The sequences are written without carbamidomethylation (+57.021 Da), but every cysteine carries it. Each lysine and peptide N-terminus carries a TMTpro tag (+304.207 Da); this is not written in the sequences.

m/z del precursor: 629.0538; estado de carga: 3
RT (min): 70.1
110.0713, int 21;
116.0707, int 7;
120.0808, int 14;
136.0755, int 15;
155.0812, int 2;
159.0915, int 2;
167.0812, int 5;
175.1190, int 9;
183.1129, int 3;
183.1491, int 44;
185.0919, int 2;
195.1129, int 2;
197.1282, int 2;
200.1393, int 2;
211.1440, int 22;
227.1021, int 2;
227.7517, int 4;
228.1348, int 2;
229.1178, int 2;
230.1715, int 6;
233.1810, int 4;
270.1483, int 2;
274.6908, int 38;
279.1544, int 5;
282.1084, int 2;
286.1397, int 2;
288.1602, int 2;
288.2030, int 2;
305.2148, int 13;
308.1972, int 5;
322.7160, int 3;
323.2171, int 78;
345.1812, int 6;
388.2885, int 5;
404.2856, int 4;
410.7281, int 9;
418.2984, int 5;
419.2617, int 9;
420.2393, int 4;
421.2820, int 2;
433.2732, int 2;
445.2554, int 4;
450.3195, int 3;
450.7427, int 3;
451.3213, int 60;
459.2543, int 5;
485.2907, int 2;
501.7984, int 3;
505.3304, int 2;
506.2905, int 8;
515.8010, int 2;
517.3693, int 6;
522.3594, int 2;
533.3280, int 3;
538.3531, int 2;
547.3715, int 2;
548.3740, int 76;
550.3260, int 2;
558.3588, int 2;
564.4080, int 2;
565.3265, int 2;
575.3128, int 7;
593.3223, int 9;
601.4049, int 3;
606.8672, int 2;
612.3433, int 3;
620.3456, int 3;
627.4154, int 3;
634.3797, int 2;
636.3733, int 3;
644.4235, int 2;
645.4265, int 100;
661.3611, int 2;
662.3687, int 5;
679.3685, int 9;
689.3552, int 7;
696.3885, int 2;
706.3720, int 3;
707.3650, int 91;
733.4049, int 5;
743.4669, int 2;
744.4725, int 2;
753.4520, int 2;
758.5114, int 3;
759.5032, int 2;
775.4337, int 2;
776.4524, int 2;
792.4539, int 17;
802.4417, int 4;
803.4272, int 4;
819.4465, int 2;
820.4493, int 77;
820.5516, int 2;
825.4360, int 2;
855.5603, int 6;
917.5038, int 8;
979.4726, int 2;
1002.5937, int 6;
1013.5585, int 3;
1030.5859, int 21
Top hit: NSSNLPLPLPPK
Confidence: 0.99
Molecular formula: C74[13C]14H147N17[15N]4O23; Matched intensity: 74%; Backbone bonds with an ion: 11 of 11; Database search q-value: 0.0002; Source protein: Phosphatidylinositol 4,5-bisphosphate 3-kinase catalytic subunit beta isoform (PIK3CB, P42338); Position in protein: 307-318; Species: Homo sapiens; Neutral mass: 1884.140 Da; Order not fixed by the main ion series: none
Identified fragments:
451.3213  y1
548.3740  y2
274.6908  y2 2+
645.4265  y3
323.2171  y3 2+
758.5114  y4
855.5603  y5
419.2617  b1
506.2905  b2
593.3223  b3
707.3650  b4
820.4493  b5
917.5038  b6
1030.5859  b7
627.4154  y3-H2O
575.3128  b3-H2O
689.3552  b4-H2O
802.4417  b5-H2O
803.4272  b5-NH3
1013.5585  b7-NH3
565.3265  a3
679.3685  a4
792.4539  a5
1002.5937  a7
183.1491  internal LP-CO
195.1129  internal PP
200.1393  internal NL-CO
211.1440  internal LP
228.1348  internal NL
308.1972  internal PLP
421.2820  internal LPLP
305.2148  whole tag

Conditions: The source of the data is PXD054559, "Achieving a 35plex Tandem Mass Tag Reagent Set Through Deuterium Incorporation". The sample material stems from Homo sapiens. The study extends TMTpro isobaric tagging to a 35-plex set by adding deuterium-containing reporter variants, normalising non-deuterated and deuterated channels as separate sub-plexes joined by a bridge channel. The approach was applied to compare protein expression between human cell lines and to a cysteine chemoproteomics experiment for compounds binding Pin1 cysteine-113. enzyme=trypsin. Fragmented by HCD.